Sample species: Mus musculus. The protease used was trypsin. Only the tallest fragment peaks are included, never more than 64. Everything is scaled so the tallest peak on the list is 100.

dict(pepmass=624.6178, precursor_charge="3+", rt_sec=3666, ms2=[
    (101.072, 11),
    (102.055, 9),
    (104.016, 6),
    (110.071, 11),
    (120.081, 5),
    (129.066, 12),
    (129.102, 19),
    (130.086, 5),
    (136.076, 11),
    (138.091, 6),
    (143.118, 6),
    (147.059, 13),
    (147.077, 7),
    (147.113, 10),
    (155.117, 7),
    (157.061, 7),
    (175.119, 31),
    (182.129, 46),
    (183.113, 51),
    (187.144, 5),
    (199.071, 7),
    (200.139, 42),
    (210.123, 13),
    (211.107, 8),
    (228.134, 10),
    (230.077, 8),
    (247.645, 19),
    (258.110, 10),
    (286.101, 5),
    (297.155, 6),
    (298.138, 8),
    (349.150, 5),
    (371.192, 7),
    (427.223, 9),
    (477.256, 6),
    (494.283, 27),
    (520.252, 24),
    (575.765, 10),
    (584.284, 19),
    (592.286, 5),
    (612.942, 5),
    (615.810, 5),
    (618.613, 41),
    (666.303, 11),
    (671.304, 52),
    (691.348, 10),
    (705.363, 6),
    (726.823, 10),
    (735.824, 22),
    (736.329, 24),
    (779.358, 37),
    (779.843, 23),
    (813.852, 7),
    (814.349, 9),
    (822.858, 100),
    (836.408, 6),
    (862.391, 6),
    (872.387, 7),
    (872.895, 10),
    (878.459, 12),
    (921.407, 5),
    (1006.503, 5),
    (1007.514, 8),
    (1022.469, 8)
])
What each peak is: 175.119 [y1] | 494.283 [y3] | 247.645 [y3 2+] | 427.223 [y6 2+] | 520.252 [y8 2+] | 584.284 [y9 2+] | 671.304 [y10 2+] | 735.824 [y11 2+] | 822.858 [y13 2+] | 872.387 [y14 2+] | 228.134 [b2] | 477.256 [y3-NH3] | 592.286 [y4-NH3] | 705.363 [y5-NH3] | 836.408 [y6-NH3] | 1022.469 [y8-NH3] | 575.765 [y9-NH3 2+] | 726.823 [y11-H2O 2+] | 813.852 [y13-H2O 2+] | 814.349 [y13-NH3 2+] | 210.123 [b2-H2O] | 211.107 [b2-NH3] | 297.155 [b3-H2O] | 298.138 [b3-NH3] | 101.072 [a1] | 200.139 [a2] | 618.613 [p-H2O 3+] | 102.055 [immonium E] | 136.076 [immonium Y] | 736.329 [y11 2+ M+1] | 872.895 [y14 2+ M+1]
Possible peptides:
1. QVSSEC(pam)QGEMLDYRR - 0.90
Calculated monoisotopic mass: 1870.8302 Da
Precursor error: +0.7 ppm
Protein's organism: Mus musculus
Measured neutral mass: 1870.832 Da
Residues the ladder does not order: G8-E9, M10-D12, Y13-R14